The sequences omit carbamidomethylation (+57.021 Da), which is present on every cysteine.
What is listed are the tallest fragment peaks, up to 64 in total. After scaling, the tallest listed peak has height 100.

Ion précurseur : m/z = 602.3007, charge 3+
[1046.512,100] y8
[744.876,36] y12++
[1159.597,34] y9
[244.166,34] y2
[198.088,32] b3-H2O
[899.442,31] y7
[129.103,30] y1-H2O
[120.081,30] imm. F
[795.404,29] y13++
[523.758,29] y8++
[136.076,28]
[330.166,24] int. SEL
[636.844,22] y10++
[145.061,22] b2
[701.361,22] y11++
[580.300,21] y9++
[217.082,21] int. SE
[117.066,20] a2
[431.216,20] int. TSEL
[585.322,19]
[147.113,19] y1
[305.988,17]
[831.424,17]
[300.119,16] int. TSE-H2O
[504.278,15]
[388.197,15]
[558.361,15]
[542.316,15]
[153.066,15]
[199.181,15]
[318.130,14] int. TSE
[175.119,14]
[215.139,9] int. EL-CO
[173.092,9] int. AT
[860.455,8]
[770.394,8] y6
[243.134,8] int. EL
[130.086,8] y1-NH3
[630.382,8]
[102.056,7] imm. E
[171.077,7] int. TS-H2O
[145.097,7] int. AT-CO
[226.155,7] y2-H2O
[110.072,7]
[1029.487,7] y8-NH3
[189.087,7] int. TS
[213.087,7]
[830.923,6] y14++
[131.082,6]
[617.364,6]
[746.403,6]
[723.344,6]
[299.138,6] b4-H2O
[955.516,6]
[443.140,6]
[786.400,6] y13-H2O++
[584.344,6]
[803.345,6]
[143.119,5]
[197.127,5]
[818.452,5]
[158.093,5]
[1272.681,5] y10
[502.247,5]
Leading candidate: GSATSELIFED(-h2o)CRIPK [85%]
PTMs: dehydration on D11 | Chemical formula: C78H125N21O26S | Calculated mass: 1803.8825 Da | Precursor error: -1.3 ppm | Explained intensity: 71% | Measured neutral mass: 1803.880 Da

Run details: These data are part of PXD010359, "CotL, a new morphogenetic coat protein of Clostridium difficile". Sample source (organism): Clostridioides difficile 630. Sample details: strain: 630; material: spores; extract: total spore proteins, urea 8 M. Protease for the digest: trypsin. Acquired on Q Exactive HF with HCD.